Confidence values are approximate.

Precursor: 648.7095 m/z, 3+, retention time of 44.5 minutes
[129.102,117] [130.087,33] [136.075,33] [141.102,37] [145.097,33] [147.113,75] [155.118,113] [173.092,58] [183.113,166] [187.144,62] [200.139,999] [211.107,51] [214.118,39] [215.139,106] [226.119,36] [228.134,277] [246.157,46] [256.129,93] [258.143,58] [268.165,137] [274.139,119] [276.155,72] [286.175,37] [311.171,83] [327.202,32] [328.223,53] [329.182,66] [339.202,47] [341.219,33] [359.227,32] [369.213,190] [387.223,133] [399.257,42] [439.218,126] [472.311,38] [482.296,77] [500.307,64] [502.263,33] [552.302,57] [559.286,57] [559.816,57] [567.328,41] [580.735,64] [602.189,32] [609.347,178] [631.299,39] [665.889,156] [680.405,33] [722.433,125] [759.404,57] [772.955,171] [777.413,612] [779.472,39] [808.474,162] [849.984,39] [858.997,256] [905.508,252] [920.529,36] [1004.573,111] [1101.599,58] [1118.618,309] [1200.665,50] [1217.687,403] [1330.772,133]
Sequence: NLTATLIVNVKPQIYEK
Chance of being right: 0.99
Modified residues: none | Error: -1.3 ppm | Precursor neutral mass: 1943.107 Da | Order not fixed by the main ion series: N1-L2, P12-Q13
Annotated peaks:
* 129.102 = y(1)-H2O
* 130.087 = y(1)-NH3
* 136.075 = Y immonium
* 145.097 = int. TA-CO
* 147.113 = y(1)
* 173.092 = int. TA
* 187.144 = int. LT-CO
* 200.139 = a(2)
* 211.107 = b(2)-NH3
* 214.118 = int. VN
* 215.139 = int. LT
* 226.119 = int. PQ
* 228.134 = b(2)
* 256.129 = int. TAT-H2O
* 258.143 = y(2)-H2O
* 268.165 = int. LTA-H2O
* 274.139 = int. TAT
* 276.155 = y(2)
* 286.175 = int. LTA
* 311.171 = b(3)-H2O
* 327.202 = int. IVN
* 328.223 = int. TLI
* 329.182 = b(3)
* 339.202 = int. PQI
* 387.223 = int. LTAT
* 399.257 = int. ATLI
* 439.218 = y(3)
* 502.263 = int. PQIY
* 552.302 = y(4)
* 559.816 = y(9) 2+
* 609.347 = y(10) 2+
* 665.889 = y(11) 2+
* 722.433 = y(12) 2+
* 759.404 = y(6)-H2O
* 772.955 = y(13) 2+
* 777.413 = y(6)
* 808.474 = y(14) 2+
* 849.984 = y(15)-H2O 2+
* 858.997 = y(15) 2+
* 905.508 = y(7)
* 1004.573 = y(8)
* 1101.599 = y(9)-NH3
* 1118.618 = y(9)
* 1200.665 = y(10)-NH3
* 1217.687 = y(10)
* 1330.772 = y(11)

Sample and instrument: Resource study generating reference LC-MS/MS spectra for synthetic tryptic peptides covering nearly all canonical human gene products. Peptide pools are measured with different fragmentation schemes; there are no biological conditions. The sample: run type: standard. Fragmentation method: HCD. Origin: chemical peptide synthesis.